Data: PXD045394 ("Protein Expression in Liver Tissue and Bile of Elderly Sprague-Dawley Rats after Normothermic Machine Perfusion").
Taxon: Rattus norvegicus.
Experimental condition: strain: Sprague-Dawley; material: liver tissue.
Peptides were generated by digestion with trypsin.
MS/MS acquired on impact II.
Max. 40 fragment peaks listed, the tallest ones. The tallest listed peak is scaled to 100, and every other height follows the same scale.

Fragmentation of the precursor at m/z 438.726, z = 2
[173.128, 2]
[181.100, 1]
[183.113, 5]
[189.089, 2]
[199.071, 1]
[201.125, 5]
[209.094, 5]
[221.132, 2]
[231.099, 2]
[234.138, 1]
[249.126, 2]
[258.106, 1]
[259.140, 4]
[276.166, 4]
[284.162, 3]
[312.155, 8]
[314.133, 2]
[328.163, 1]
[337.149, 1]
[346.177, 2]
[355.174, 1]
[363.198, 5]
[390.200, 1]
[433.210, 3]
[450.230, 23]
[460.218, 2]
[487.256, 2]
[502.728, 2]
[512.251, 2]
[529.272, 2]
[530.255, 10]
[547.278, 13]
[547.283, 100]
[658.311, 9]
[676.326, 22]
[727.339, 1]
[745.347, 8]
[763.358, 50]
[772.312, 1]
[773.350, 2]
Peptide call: LSEPSSTR [very strong]
Share of listed intensity explained: 83%; Cleavages seen: 6 of 7; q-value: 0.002; Protein's organism: Rattus norvegicus; Precursor neutral mass: 875.437 Da; Cleavage: one end was not made by the enzyme; Stretches of unproven order: T7-R8
Fragment assignments: y2 +TR at 276.166, y3 +S at 363.198, y4 +S at 450.230, y5 +P at 547.283, y6 +E at 676.326, y7 +S at 763.358, b2 +LS at 201.125, y2-NH3 at 259.140, y5-H2O at 529.272, y5-NH3 at 530.255, y6-H2O at 658.311, y7-H2O at 745.347, b2-H2O at 183.113, b3-H2O at 312.155, a2 at 173.128, internal-ST at 189.089, internal-SEP at 314.133